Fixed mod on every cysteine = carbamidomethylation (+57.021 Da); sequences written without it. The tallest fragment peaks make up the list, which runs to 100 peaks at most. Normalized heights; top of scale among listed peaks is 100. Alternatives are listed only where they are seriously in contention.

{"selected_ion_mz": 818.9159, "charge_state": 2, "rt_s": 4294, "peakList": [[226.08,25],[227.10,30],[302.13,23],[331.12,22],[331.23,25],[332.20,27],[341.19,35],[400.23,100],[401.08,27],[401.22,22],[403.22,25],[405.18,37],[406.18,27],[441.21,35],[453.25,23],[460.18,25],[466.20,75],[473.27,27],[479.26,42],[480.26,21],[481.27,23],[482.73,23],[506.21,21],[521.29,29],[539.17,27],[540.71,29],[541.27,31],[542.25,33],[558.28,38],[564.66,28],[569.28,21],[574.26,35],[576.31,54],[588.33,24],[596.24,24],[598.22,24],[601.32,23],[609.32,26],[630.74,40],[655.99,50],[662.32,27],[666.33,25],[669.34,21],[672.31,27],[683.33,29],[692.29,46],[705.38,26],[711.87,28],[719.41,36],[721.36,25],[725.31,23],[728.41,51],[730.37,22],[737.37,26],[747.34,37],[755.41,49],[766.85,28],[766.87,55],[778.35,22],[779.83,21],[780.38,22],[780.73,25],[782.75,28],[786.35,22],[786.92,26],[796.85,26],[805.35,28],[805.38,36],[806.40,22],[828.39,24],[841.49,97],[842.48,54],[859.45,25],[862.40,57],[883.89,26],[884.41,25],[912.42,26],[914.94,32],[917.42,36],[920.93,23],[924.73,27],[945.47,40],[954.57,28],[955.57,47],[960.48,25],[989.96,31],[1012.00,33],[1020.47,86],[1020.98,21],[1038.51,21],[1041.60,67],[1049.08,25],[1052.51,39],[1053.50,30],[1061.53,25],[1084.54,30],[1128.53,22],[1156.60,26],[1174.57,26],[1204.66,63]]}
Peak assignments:
400.23	y3
728.41	y6
841.49	y7
954.57	y8
1041.60	y9
1204.66	y10
596.24	b5
778.35	b7-H2O
1020.47	b9-NH3
Peptide candidates:
1. MSDVYSILQSIPQR (very likely)
Modifications: none; Formula: C71H117N19O23S; Calculated mass: 1635.8290 Da; Precursor mass error: -7.2 ppm; Precursor neutral mass: 1635.817 Da

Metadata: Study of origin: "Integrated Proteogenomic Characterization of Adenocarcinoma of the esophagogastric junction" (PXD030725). Sample from Homo sapiens. For digestion, trypsin was used. Instrument for these spectra: autoflex.